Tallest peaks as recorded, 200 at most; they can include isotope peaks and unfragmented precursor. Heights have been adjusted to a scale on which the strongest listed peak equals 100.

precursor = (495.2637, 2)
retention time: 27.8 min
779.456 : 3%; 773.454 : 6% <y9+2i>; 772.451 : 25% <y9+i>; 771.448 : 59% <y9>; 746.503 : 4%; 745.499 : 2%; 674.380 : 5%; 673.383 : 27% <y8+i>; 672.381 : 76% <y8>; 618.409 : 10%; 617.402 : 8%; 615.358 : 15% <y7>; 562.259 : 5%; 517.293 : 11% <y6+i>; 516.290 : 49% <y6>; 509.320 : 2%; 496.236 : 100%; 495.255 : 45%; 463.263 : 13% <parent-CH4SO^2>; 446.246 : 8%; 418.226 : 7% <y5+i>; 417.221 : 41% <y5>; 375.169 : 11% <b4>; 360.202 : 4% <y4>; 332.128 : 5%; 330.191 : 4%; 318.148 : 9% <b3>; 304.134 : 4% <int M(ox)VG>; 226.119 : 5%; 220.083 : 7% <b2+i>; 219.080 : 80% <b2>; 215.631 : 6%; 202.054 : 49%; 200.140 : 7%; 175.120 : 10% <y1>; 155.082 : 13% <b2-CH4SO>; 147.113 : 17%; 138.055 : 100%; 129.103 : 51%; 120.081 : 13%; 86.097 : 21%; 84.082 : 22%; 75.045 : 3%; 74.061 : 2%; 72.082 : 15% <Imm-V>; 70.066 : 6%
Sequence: AM(ox)VGVVGAGGR
Probability correct: 0.99
Modified residues: oxidation on M2
Chemical formula: C40H72N14O13S
Monoisotopic mass: 988.5124 Da
Error: +0.5 ppm
From protein: 60S ribosomal protein L2 (PF3D7_0516900, Q8I3T9)
Position in protein: 164-174
Species: Plasmodium falciparum
Neutral mass: 988.513 Da
Residues the ladder does not order: A1-M2, A8-G10

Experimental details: Material from Plasmodium falciparum 3D7 was analysed. Sample conditions: strain: 3D7. Proteins were proteolysed with trypsin. Measured on Q Exactive HF-X (HCD).